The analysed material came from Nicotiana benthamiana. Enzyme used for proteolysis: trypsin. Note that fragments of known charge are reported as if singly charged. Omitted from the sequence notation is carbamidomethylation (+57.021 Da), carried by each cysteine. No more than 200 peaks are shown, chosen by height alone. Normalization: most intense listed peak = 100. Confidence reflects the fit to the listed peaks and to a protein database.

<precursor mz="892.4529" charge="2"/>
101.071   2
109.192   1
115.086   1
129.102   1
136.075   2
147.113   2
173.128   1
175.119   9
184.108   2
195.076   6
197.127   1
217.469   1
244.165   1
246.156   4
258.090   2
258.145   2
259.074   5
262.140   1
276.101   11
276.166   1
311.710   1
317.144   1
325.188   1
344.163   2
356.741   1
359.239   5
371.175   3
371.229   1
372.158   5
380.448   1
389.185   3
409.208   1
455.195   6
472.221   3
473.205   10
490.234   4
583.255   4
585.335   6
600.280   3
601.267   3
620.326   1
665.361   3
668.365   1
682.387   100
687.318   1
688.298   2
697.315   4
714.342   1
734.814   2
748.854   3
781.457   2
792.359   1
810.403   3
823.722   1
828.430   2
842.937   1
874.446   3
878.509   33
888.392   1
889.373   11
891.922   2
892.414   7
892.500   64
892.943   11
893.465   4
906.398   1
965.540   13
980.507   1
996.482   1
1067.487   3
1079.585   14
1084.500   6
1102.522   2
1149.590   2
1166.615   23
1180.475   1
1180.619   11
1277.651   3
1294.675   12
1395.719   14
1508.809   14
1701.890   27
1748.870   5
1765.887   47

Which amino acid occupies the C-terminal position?
Arginine (R).

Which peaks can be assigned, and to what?
175.119 y1 +R | 246.156 y2 +A | 359.239 y3 +L | 585.335 y5 +PE | 682.387 y6 +P | 781.457 y7 +V | 878.509 y8 +P | 965.540 y9 +S | 1079.585 y10 +N | 1166.615 y11 +S | 1294.675 y12 +Q | 1395.719 y13 +T | 1508.809 y14 +L | 828.430 y15^2 +M(ox) | 276.101 b2 +QM(ox) | 389.185 b3 +L | 490.234 b4 +T | 906.398 b8 | 1102.522 b10 +PV | 665.361 y6-NH3 | 1149.590 y11-NH3 | 1277.651 y12-NH3 | 258.090 b2-H2O | 259.074 b2-NH3 | 325.188 b3-CH4SO | 371.175 b3-H2O | 372.158 b3-NH3 | 472.221 b4-H2O | 473.205 b4-NH3 | 600.280 b5-H2O | 601.267 b5-NH3 | 687.318 b6-H2O | 688.298 b6-NH3 | 888.392 b8-H2O | 889.373 b8-NH3 | 1084.500 b10-H2O | 101.071 a1 | 197.127 int(PV) | 317.144 int(TQS)

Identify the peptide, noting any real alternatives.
{"QM(ox)LTQSNSPVPPELAR": "99%"}

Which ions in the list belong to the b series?
b2, b3, b4, b8 and b10.